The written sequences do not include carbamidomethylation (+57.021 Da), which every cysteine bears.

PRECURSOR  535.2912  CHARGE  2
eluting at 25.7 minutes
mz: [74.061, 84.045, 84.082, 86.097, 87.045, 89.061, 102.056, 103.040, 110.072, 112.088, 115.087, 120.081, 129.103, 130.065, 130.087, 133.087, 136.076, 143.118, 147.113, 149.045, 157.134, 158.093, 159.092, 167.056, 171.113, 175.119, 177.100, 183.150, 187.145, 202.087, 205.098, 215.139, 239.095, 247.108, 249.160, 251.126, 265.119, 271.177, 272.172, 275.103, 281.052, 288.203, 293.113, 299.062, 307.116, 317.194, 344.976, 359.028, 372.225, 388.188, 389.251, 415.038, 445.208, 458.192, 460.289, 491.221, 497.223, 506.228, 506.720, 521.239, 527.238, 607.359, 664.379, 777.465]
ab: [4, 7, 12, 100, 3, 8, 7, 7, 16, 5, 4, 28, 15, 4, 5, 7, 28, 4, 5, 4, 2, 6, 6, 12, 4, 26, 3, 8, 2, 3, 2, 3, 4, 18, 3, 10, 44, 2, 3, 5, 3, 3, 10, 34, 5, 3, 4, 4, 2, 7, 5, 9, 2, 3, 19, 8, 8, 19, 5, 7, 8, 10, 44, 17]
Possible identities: {"EYLGFATIR": "very high"}
PTMs: none | Theoretical neutral mass: 1068.5604 Da | Intensity explained: 59% | Cleavages seen: 7 of 8 | Protein's organism: Nitrospira moscoviensis | Precursor neutral mass: 1068.568 Da
Peak identities:
y1 175.119
y2 288.203
y3 389.251
y4 460.289
y5 607.359
y6 664.379
y7 777.465
b2 293.113
y1-NH3 158.093
y2-NH3 271.177
y3-NH3 372.225
b2-H2O 275.103
b3-H2O 388.188
b4-H2O 445.208
a1 102.056
a2 265.119
int. LG-CO 143.118
int. LG 171.113
int. TI-CO 187.145
int. GF 205.098
int. TI 215.139
imm T 74.061
imm E-H2O 84.045
imm L/I 86.097
imm R-NH3 112.088
imm F 120.081
imm Y 136.076

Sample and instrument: Sample species: Nitrospira moscoviensis. The sample: strain: M-1; genome: NZ_CP011801.1; material: cells; medium: NOB mineral salts medium with nitrite; setting: membrane bioreactor, steady state; extract: membrane protein fraction (DDM solubilised). Proteins were subjected to digestion with trypsin. Analysis was carried out on Q Exactive.